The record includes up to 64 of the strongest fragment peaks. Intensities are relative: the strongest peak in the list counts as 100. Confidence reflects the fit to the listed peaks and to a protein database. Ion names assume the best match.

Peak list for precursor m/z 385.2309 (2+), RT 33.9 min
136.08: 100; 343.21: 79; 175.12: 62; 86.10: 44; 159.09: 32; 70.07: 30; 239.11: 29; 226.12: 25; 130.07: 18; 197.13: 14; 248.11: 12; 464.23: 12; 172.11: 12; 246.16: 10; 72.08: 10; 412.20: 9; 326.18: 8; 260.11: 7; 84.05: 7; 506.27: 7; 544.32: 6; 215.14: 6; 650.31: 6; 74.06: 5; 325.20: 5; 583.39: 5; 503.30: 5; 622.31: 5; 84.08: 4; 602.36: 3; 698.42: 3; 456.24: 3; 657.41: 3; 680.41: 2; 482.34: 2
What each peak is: 482.34 is y4+; 583.39 is y5+; 698.42 is y6+; 680.41 is y6-H2O+; 74.06 is immonium T; 86.10 is immonium L/I
Best candidate: ADTLTLK(+8.01)
ID confidence: medium, 65%
Also possible: none of these [very low, 35%]
Neutral mass: 768.447 Da

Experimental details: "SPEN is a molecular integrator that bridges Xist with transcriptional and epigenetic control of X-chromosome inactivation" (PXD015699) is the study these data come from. Sample species: Mus musculus. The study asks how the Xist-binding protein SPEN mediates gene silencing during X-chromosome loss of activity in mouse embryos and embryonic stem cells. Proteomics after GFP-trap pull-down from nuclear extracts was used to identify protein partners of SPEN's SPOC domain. The sample: material: nuclear extract; extract: GFP-trap immunoprecipitate. Cleavage enzyme: trypsin. Mass spectrometer: Q Exactive HF-X. Fragmentation method: HCD.